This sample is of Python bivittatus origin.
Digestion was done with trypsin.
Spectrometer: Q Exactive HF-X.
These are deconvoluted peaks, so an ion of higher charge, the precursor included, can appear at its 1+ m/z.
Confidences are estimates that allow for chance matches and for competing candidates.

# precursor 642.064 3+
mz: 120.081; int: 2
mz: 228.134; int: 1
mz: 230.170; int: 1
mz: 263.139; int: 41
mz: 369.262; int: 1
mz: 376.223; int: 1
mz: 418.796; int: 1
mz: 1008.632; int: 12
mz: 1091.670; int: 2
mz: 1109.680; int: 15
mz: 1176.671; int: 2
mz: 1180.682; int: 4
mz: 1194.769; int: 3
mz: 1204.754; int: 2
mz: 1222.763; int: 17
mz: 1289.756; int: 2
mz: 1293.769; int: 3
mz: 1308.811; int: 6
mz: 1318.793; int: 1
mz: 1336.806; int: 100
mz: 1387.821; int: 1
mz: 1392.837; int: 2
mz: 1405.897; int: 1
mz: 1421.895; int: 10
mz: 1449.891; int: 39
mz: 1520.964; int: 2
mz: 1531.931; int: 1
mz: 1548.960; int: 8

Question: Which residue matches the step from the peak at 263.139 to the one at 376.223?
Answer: The gap is 113.084, which matches leucine or isoleucine (L/I), residue mass 113.084.

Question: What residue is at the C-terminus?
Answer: That is phenylalanine (F).

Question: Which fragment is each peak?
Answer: 263.14 y2 +PF | 376.22 y3 +I | 369.26 b1^2 +(tmtpro)-K(tmtpro) | 418.80 b2^2 +V | 1008.63 b4 +GD | 1109.68 b5 +T | 1222.76 b6 +I | 1336.81 b7 +N | 1449.89 b8 +I | 1548.96 b9 +V | 1091.67 b5-H2O | 1204.75 b6-H2O | 1318.79 b7-H2O | 1531.93 b9-NH3 | 1194.77 a6 | 1308.81 a7 | 1421.90 a8 | 1520.96 a9 | 228.13 internal-IN | 120.08 imm(F)

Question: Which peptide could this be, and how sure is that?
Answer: (tmtpro)-K(tmtpro)VGDTINIVIPF (99%)

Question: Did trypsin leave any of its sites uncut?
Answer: 1 found, after K1.

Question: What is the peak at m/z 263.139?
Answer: The ion y2 accounts for m/z 263.139: the last 2 residues (PF), charge 1+.